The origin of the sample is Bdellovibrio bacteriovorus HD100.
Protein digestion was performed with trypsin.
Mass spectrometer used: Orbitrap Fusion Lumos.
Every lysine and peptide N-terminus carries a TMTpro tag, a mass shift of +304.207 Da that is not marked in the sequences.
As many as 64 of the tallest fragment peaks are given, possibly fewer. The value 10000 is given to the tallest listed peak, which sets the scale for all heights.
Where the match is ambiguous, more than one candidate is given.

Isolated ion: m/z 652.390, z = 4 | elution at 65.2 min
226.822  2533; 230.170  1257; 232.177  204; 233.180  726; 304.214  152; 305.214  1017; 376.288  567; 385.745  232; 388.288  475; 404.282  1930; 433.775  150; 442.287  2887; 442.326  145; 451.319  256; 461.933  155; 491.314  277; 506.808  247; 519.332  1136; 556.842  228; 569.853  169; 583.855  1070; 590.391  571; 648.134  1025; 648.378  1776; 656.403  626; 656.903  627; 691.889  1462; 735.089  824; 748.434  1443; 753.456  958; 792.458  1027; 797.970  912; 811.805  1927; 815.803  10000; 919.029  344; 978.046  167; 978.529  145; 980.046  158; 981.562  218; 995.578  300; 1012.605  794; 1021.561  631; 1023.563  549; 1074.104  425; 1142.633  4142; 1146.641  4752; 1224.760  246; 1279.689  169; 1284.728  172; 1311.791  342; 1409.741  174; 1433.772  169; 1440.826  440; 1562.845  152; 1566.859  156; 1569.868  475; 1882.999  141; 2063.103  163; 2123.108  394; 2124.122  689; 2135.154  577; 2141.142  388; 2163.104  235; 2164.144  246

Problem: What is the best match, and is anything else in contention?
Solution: VSNKEESLVEIYKR (0.99)

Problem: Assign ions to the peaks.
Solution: y2 2+ at 304.214, y3 2+ at 385.745, y4 2+ at 442.287, y5 at 1012.605, y5 2+ at 506.808, y7 at 1224.760, y8 at 1311.791, y8 2+ at 656.403, y9 at 1440.826, y10 at 1569.868, y13 3+ at 735.089, b1 at 404.282, b2 at 491.314, b4 2+ at 519.332, b5 2+ at 583.855, b6 2+ at 648.378, b7 2+ at 691.889, b8 2+ at 748.434, b9 2+ at 797.970, b11 2+ at 919.029, y2-NH3 at 590.391, y3-NH3 at 753.456, y4-NH3 2+ at 433.775, y5-NH3 at 995.578, a1 at 376.288, p-NH3 4+ at 648.134, tag ion at 305.214, y8 2+ iso1 at 656.903